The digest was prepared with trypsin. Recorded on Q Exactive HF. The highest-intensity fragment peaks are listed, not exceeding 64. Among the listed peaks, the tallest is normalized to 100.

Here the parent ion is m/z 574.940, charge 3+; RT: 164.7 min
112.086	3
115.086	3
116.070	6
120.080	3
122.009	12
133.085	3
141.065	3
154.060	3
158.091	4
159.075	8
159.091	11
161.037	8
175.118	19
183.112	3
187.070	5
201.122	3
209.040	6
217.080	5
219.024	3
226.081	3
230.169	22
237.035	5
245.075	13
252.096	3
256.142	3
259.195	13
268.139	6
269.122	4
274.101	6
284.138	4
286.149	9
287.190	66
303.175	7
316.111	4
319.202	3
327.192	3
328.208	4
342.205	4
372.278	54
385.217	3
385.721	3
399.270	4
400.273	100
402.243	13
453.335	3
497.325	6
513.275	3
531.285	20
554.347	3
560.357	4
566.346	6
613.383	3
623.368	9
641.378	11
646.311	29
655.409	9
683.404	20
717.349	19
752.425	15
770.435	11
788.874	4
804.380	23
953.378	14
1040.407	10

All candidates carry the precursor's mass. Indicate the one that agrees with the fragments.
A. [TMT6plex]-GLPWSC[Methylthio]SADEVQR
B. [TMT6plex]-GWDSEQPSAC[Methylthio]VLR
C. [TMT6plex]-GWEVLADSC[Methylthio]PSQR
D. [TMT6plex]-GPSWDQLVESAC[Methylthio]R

The answer is A.

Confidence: 99%
Fragment ions: 175.118 is y1 +R, 303.175 is y2 +Q, 402.243 is y3 +V, 531.285 is y4 +E, 646.311 is y5 +D, 717.349 is y6 +A, 804.380 is y7 +S, 953.378 is y8 +C[Methylthio], 1040.407 is y9 +S, 287.190 is b1 +[TMT6plex]-G, 400.273 is b2 +L, 497.325 is b3 +P, 683.404 is b4 +W, 770.435 is b5 +S, 158.091 is y1-NH3, 286.149 is y2-NH3, 385.217 is y3-NH3, 513.275 is y4-H2O, 752.425 is b5-H2O, 259.195 is a1, 372.278 is a2, 655.409 is a4, 141.065 is SA-H2O internal, 159.075 is SA internal, 187.070 is AD internal, 209.040 is SC[Methylthio]-CO internal, 217.080 is DE-CO internal, 219.024 is SC[Methylthio]-H2O internal, 237.035 is SC[Methylthio] internal, 245.075 is DE internal, 256.142 is PW-CO internal, 274.101 is SAD internal, 284.138 is PW internal, 316.111 is ADE internal, 112.086 is immonium R-NH3, 159.091 is immonium W, 230.169 is tag ion